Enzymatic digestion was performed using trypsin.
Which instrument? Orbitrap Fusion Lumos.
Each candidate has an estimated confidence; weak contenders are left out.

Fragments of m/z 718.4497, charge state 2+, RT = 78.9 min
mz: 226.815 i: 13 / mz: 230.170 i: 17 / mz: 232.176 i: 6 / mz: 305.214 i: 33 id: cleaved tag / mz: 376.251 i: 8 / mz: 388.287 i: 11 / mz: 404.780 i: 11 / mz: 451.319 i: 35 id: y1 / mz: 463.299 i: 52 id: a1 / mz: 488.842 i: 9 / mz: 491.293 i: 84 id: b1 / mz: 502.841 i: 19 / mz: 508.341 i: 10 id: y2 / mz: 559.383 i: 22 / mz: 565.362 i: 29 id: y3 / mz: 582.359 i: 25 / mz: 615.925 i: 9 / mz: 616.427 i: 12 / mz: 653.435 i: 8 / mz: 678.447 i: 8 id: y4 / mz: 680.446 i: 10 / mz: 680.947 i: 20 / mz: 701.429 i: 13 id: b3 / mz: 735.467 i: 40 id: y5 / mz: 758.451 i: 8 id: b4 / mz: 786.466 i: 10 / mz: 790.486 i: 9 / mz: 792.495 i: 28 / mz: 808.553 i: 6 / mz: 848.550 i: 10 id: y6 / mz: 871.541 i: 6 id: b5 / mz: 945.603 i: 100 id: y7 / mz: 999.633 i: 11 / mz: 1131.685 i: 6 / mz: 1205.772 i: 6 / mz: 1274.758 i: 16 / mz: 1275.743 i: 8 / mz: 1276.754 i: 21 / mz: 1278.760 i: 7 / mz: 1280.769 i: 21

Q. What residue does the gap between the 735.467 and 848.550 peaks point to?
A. The two peaks differ by 113.083; this matches leucine or isoleucine (L/I), residue mass 113.084.

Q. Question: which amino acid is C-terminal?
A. Lysine (K).

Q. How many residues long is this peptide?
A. It contains 8 residues.

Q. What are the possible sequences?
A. (tmtpro)-WPIGLGGK(tmtpro) (secure)

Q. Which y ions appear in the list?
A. y1, y2, y3, y4, y5, y6 and y7.

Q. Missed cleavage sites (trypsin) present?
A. Missed sites: 0.

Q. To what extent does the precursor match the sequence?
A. The calculated m/z is 718.4495, so the error is +0.3 ppm.